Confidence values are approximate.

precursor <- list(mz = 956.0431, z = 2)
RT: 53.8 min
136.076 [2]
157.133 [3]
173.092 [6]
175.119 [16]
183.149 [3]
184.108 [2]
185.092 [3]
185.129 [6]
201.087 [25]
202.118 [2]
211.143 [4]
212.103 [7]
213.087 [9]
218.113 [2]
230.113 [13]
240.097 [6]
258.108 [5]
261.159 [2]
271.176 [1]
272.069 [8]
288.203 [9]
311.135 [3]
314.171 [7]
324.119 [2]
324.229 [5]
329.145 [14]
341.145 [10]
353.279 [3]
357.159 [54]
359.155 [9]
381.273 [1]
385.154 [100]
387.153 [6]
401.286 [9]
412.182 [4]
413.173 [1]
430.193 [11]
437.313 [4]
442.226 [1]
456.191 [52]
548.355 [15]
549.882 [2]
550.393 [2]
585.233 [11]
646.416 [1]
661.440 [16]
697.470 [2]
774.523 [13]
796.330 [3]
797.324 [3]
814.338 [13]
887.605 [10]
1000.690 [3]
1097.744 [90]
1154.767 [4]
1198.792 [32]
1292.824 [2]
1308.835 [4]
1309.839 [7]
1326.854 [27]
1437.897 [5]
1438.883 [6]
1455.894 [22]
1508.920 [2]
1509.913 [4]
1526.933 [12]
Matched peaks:
ion	m/z
y(1)	175.119
y(2)	288.203
y(3)	401.286
y(4)	548.355
y(5)	661.440
y(6)	774.523
y(7)	887.605
y(8)	1000.690
y(9)	1097.744
y(10)	1198.792
y(11)	1326.854
y(12)	1455.894
y(13)	1526.933
b(3)	272.069
b(4)	385.154
b(5)	456.191
b(6)	585.233
b(8)	814.338
y(2)-NH3	271.176
y(11)-H2O	1308.835
y(13)-H2O	1508.920
y(13)-NH3	1509.913
b(8)-H2O	796.330
a(4)	357.159
AI-CO internal	157.133
AE-CO internal	173.092
PI-CO internal	183.149
AI internal	185.129
AE internal	201.087
QT-CO internal	202.118
PI internal	211.143
QT-H2O internal	212.103
QT internal	230.113
EQ-H2O internal	240.097
EQ internal	258.108
LF internal	261.159
AEQ-H2O internal	311.135
IAE internal	314.171
PIL internal	324.229
AEQ internal	329.145
EQT-H2O internal	341.145
EQT internal	359.155
AEQT internal	430.193
PILL internal	437.313
IAEQ internal	442.226
PILLL internal	550.393
Candidate: C(pyrocam)GAIAEQTPILLLFLLR
Conf.: 70%
Lower-ranked matches: something unlisted - 30%

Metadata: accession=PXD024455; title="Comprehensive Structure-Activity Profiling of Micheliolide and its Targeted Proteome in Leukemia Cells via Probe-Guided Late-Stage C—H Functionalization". Sample: Homo sapiens. Sample conditions: strain: M9-ENL1; material: cell lysate; extract: neutravidin pull-down with biotinylated micheliolide probe. The digesting enzyme was trypsin. Tandem mass spectra were obtained on Q Exactive Plus by means of HCD fragmentation.